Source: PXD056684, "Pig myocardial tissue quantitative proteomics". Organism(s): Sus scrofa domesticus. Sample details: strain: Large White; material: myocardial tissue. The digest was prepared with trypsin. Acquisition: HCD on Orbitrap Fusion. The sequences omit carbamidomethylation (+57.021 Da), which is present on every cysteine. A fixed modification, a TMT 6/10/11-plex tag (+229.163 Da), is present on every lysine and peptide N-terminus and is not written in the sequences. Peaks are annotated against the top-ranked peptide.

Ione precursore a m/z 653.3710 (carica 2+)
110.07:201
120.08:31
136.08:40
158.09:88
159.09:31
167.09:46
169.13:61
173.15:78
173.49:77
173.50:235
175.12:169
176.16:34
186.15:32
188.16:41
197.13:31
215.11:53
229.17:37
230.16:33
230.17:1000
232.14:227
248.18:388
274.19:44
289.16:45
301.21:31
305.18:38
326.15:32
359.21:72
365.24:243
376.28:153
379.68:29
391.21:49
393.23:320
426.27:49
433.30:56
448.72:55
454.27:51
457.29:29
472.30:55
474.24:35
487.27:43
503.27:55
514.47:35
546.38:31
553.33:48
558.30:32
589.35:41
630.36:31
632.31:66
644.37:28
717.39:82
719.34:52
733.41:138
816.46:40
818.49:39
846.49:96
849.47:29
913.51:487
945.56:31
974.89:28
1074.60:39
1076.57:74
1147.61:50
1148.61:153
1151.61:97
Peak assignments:
175.12  y1 +R
232.14  y2 +G
630.36  y6
717.39  y7 +S
816.46  y8 +V
913.51  y9 +P
393.23  b1 +Y
589.35  b3 +PV
733.41  b5 +SG
846.49  b6 +L
945.56  b7 +V
1074.60  b8 +E
158.09  y1-NH3
215.11  y2-NH3
365.24  a1
818.49  a6
644.37  parent-H2O 2+
454.27  int PVSGL
553.33  int PVSGLV
136.08  imm(Y)
230.17  intact tag
Top candidate: YPVSGLVEGR [almost certain]
Modifications: only the fixed ones
Explained intensity: 53%
Backbone bonds with an ion: 9 of 9
Order taken from the database: none